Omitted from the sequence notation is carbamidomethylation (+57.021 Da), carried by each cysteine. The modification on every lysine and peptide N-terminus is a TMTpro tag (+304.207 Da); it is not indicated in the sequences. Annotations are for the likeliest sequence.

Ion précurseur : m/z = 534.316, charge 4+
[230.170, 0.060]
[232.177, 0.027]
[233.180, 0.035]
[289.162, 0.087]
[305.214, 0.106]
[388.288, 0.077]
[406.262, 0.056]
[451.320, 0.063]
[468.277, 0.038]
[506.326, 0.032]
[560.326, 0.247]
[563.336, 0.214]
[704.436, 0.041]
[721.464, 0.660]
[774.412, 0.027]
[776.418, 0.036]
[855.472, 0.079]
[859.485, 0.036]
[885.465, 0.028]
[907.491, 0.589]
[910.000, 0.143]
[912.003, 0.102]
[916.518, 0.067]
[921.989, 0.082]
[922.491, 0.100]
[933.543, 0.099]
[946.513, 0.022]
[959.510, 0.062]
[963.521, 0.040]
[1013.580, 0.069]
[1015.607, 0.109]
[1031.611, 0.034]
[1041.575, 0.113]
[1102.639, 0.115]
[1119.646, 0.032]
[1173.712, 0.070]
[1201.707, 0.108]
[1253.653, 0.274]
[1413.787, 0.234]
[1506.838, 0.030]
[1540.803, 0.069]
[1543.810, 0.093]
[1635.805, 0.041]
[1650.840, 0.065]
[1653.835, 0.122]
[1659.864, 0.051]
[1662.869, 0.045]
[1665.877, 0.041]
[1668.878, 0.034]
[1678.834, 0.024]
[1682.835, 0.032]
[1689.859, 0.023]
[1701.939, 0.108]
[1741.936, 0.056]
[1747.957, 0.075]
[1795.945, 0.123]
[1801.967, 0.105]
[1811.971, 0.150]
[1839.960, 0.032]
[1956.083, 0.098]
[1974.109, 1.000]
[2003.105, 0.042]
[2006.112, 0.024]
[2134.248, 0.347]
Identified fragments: whole tag (305.214), y1 (451.320), b1 (468.277), y7++ (560.326), y3-NH3 (704.436), y3 (721.464), y5-NH3 (916.518), y5 (933.543), b3 (1015.607), b4 (1102.639), y7 (1119.646), a5 (1173.712), b5 (1201.707), b7 (1413.787), precursor (2134.248)
Peptide: YKDSVPDNRK, probability 0.99
Modified residues: only the fixed ones
Molecular formula: C76[13C]21H159N19[15N]6O27
Backbone bonds with an ion: 6 of 9
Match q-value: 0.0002
Observed mass: 2133.235 Da

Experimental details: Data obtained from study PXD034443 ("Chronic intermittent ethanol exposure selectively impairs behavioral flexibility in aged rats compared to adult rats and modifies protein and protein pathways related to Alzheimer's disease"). Species sampled: Rattus norvegicus. Conditions of this sample: material: hippocampus; time: aged (70 weeks old at start); tmt mix: ethanol gavage and water gavage rats; fraction: 10. Protease for the digest: trypsin. The peptides were measured on Q Exactive HF.